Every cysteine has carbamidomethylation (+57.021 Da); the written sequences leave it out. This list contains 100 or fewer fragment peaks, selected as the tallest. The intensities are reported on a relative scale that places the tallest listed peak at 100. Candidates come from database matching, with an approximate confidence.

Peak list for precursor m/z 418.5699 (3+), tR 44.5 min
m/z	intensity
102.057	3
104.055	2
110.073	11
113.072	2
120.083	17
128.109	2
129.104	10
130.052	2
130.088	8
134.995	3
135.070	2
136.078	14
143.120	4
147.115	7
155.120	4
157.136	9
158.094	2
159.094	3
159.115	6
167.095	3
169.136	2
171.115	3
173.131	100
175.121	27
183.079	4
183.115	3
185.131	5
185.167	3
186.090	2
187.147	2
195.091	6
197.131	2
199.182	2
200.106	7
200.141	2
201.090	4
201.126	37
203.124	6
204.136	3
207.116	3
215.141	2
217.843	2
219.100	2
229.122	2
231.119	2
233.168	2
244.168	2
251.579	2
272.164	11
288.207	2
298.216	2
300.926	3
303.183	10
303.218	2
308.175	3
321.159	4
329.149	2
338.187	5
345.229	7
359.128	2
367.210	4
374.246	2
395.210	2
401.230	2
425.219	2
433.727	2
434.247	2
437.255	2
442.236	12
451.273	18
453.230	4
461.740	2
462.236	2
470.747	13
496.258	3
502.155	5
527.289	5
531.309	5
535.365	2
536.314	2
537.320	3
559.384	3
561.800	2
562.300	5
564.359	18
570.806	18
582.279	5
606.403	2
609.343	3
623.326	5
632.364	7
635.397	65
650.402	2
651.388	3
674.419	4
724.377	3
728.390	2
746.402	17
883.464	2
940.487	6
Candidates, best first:
1) ISLGHNTWGLR (prob. 99%)
Intensity explained: 46% | Bonds covered: 10 of 10 | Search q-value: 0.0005 | Source protein: Probable DNA-directed RNA polymerase subunit delta (rpoE, A0A1D2LST6)
Peak labels: 110.073 (H immonium), 143.120 (internal LG-CO), 158.094 (y1-NH3), 159.094 (W immonium), 167.095 (internal GH-CO), 171.115 (internal LG), 173.131 (a2), 175.121 (y1), 183.115 (b2-H2O), 195.091 (internal GH), 201.126 (b2), 288.207 (y2), 308.175 (internal LGH), 345.229 (y3), 395.210 (internal SLGH), 433.727 (y7-NH3²⁺), 442.236 (y7²⁺), 461.740 (y8-H2O²⁺), 462.236 (y8-NH3²⁺), 470.747 (y8²⁺), 527.289 (y9²⁺), 531.309 (y4), 561.800 (y10-H2O²⁺), 570.806 (y10²⁺), 632.364 (y5), 728.390 (y6-H2O), 746.402 (y6), 883.464 (y7), 940.487 (y8)

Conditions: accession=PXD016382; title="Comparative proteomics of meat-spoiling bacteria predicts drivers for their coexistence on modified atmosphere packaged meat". The sample: material: bacterial cells; medium: meat simulation medium; time: exponential growth phase. The digest was prepared with trypsin. Which instrument and fragmentation? Q Exactive HF-X and HCD.